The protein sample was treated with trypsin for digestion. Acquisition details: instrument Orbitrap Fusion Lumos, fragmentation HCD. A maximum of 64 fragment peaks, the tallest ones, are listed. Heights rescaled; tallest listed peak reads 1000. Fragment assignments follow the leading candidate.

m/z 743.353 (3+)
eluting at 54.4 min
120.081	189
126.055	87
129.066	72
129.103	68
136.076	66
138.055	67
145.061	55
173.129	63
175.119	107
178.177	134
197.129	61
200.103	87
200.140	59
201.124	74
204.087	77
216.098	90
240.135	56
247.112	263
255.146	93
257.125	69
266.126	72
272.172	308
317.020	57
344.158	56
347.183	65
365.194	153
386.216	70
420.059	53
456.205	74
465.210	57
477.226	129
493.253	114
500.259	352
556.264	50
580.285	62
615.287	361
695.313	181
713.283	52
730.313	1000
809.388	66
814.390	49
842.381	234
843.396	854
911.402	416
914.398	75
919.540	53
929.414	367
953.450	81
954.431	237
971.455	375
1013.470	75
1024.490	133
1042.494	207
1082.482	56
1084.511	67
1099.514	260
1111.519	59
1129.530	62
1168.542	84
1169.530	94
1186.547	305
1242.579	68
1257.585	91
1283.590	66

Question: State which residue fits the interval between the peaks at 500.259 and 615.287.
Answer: The spacing of 115.028 matches aspartate (D), whose residue mass is 115.027.

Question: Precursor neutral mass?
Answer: 2227.037 Da, obtained as 3 × (m/z − 1.00728).

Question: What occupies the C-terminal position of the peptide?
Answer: Arginine, i.e. R.

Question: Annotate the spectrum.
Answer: y1 (175.119) | y2 (272.172) | y3 (386.216) | y4 (500.259) | y5 (615.287) | y6 (730.313) | y7 (843.396) | y8 (971.455) | y10 (1099.514) | b3 (365.194) | b4 (493.253) | b5 (580.285) | b6 (695.313) | b7 (842.381) | b8 (929.414) | b8^2 (465.210) | b9 (1042.494) | b10 (1129.530) | b11 (1186.547) | b12 (1257.585) | y2-NH3 (255.146) | y6-NH3 (713.283) | y8-H2O (953.450) | y8-NH3 (954.431) | y8-H2O^2 (477.226) | y10-NH3 (1082.482) | b3-H2O (347.183) | b8-H2O (911.402) | b8-H2O^2 (456.205) | b9-H2O (1024.490) | b10-H2O (1111.519) | b10-H2O^2 (556.264) | b11-H2O (1168.542) | b11-NH3 (1169.530) | a2 (200.140) | a7 (814.390) | internal GA (129.066) | internal SG (145.061) | internal SL-CO (173.129) | internal AQ (200.103) | internal SL (201.124) | internal QS (216.098) | internal GAQ (257.125) | internal HQ (266.126) | internal SGAQ (344.158) | Imm-F (120.081)

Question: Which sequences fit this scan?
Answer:
1. NLHQSN[Deamidated]FSLSGAQIDDNNPR	0.98